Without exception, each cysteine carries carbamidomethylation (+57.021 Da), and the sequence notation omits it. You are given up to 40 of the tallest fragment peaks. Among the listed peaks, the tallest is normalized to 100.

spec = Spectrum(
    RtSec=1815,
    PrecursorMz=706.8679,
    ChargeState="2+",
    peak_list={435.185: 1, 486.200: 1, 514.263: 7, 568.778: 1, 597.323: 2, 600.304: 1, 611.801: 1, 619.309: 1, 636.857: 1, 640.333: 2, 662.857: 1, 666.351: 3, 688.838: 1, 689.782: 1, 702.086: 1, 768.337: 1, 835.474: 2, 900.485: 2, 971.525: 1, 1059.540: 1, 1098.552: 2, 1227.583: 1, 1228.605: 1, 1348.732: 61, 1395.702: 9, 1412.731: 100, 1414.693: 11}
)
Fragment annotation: 514.263 [b4], 835.474 [y7-CH4SO], 1412.731 [parent]
Sequences that fit: {"RIEDVHLLM[Oxidation]DR": 0.60}
Precursor neutral mass: 1411.721 Da

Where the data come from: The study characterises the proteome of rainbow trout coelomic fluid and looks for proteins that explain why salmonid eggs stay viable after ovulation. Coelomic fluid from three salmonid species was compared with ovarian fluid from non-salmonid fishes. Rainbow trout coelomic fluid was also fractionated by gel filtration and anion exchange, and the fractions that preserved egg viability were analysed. The protease used was trypsin. Measurements were performed with timsTOF Pro as the instrument.